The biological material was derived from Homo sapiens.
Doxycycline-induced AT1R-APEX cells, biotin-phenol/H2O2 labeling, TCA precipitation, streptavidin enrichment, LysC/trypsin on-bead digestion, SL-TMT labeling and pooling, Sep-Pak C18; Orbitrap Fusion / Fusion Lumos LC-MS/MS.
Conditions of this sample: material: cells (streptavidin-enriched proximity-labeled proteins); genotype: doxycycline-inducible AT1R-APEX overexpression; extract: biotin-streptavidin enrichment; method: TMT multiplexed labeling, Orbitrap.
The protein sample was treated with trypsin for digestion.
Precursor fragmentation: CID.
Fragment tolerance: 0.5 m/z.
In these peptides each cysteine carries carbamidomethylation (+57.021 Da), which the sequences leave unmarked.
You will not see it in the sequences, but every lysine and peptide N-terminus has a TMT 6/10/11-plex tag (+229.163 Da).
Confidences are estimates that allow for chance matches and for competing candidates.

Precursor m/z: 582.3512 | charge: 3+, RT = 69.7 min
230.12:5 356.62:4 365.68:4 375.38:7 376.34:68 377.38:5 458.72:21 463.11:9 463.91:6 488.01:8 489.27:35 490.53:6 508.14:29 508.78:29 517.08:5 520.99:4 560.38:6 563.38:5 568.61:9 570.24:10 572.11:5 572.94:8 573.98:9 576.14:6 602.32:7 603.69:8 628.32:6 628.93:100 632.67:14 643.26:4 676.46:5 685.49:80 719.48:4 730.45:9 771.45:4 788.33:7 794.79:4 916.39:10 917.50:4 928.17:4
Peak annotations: 376.34 is y1, 489.27 is y2, 602.32 is y3, 730.45 is y4, 365.68 is y4^2+, 916.39 is b6, 458.72 is b6^2+, 508.14 is b7^2+, 628.93 is b9^2+, 685.49 is b10^2+, 563.38 is b8-H2O^2+, 676.46 is b10-H2O^2+, 377.38 is y1 iso1, 917.50 is b6 iso1
Matches: {"LDCNLAVQLLK": "very strong, 99%"}
Error: -0.3 ppm
Matched intensity: 67%
Cleavages seen: 5 of 10
Taxon: Homo sapiens
Neutral mass: 1744.032 Da